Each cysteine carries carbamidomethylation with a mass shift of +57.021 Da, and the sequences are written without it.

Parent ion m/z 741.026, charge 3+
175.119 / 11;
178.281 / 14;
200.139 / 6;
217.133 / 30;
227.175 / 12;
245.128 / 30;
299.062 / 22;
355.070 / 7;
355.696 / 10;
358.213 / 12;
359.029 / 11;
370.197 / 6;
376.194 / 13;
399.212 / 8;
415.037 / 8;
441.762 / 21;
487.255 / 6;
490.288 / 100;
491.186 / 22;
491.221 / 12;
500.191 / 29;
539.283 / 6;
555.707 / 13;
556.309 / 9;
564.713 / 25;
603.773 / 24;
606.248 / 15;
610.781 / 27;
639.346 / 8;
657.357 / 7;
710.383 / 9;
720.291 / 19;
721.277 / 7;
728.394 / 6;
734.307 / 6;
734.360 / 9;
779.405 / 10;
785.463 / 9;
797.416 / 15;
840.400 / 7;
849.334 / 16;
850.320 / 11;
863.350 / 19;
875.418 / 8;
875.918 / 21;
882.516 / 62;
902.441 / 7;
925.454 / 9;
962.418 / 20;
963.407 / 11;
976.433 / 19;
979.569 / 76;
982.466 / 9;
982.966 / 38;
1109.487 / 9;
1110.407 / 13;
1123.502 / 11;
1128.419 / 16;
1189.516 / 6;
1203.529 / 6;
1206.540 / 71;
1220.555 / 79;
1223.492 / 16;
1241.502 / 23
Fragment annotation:
y1+	175.119
a2+	200.139
internal IPF	358.213
y3+	376.194
internal PFLE	487.255
y4+	491.221
b6-NH3+	539.283
b6+	556.309
y10++	610.781
b7-H2O+	639.346
b7+	657.357
b8-H2O+	710.383
b8+	728.394
y6+	734.307
y7+	863.350
y8+	976.433
y9+	1123.502
y10-NH3+	1203.529
y10+	1220.555
Putative peptide: QVVSAATACIPFLENEDSNR (confidence 0.99)
Modified residues: only the fixed ones; Molecular formula: C93H149N27O34S; Share of listed intensity explained: 23%

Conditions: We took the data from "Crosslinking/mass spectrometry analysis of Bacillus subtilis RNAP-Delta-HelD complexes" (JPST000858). Crosslinking mass spectrometry was used to probe how binding of the delta subunit and HelD reshapes Bacillus subtilis RNA polymerase. RNAP purified from a helD/rpoE deletion strain was assembled alone, with delta, with HelD, or with both. Each complex was crosslinked with sulfo-SDA and analysed unfractionated and as size-exclusion fractions enriched for crosslinked peptides. Recorded for this sample: organism: Bacillus subtilis; material: purified RNA polymerase complex; genotype: RNAP from helD and rpoE (delta) deletion strain; treatment: none (RNAP alone); extract: SEC-enriched crosslinked peptides; fraction: SEC fraction 8. The protein sample was treated with trypsin for digestion. The peptides were measured on Orbitrap Fusion Lumos.